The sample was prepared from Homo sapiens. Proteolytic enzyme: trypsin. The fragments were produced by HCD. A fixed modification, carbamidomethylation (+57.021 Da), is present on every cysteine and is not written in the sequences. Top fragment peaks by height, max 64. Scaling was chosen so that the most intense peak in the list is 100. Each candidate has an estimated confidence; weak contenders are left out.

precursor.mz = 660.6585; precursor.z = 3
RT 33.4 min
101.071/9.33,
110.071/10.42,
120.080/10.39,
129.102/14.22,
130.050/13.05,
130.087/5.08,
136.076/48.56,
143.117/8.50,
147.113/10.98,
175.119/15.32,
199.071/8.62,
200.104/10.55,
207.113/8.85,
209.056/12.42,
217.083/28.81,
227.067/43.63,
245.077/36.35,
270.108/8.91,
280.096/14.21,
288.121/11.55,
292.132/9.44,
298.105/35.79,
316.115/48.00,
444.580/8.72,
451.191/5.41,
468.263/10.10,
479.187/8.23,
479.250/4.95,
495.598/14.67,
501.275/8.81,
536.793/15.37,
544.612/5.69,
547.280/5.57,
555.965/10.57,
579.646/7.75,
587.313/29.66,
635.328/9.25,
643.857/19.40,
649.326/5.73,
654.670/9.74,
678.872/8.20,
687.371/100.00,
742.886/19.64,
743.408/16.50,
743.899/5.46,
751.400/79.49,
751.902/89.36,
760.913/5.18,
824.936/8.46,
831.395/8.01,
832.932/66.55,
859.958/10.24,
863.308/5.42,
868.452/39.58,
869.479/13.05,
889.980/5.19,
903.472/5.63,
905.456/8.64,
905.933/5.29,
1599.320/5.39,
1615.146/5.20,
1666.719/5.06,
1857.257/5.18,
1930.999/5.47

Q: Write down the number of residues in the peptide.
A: Number of residues: 17.

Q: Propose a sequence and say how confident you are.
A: [+42.0106]-DSAYQSITHYRPVSASR
Assignment confidence: 99%

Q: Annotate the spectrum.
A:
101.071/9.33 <immonium Q>,
110.071/10.42 <immonium H>,
120.080/10.39 <?>,
129.102/14.22 <?>,
130.050/13.05 <a1>,
130.087/5.08 <?>,
136.076/48.56 <immonium Y>,
143.117/8.50 <?>,
147.113/10.98 <?>,
175.119/15.32 <y1>,
199.071/8.62 <?>,
200.104/10.55 <?>,
207.113/8.85 <?>,
209.056/12.42 <?>,
217.083/28.81 <a2>,
227.067/43.63 <b2-H2O>,
245.077/36.35 <b2>,
270.108/8.91 <?>,
280.096/14.21 <?>,
288.121/11.55 <a3>,
292.132/9.44 <int(YQ)>,
298.105/35.79 <b3-H2O>,
316.115/48.00 <b3>,
444.580/8.72 <?>,
451.191/5.41 <?>,
468.263/10.10 <y8++>,
479.187/8.23 <?>,
479.250/4.95 <?>,
495.598/14.67 <?>,
501.275/8.81 <y5-H2O>,
536.793/15.37 <y9++>,
544.612/5.69 <?>,
547.280/5.57 <?>,
555.965/10.57 <?>,
579.646/7.75 <?>,
587.313/29.66 <y10++>,
635.328/9.25 <?>,
643.857/19.40 <y11++>,
649.326/5.73 <?>,
654.670/9.74 <?>,
678.872/8.20 <?>,
687.371/100.00 <y12++>,
742.886/19.64 <y13-NH3++>,
743.408/16.50 <?>,
743.899/5.46 <?>,
751.400/79.49 <y13++>,
751.902/89.36 <y13++ isotope>,
760.913/5.18 <?>,
824.936/8.46 <?>,
831.395/8.01 <?>,
832.932/66.55 <y14++>,
859.958/10.24 <?>,
863.308/5.42 <?>,
868.452/39.58 <y15++>,
869.479/13.05 <?>,
889.980/5.19 <?>,
903.472/5.63 <?>,
905.456/8.64 <?>,
905.933/5.29 <?>,
1599.320/5.39 <?>,
1615.146/5.20 <?>,
1666.719/5.06 <?>,
1857.257/5.18 <?>,
1930.999/5.47 <?>

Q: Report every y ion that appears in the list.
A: y1, y8, y9, y10, y11, y12, y13, y14 and y15.

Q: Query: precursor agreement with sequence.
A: Error in ppm: +2.0 (calculated m/z 660.6572).

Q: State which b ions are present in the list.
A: b2 and b3.

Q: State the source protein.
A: Emerin (EMD, P50402), residues 158 to 174.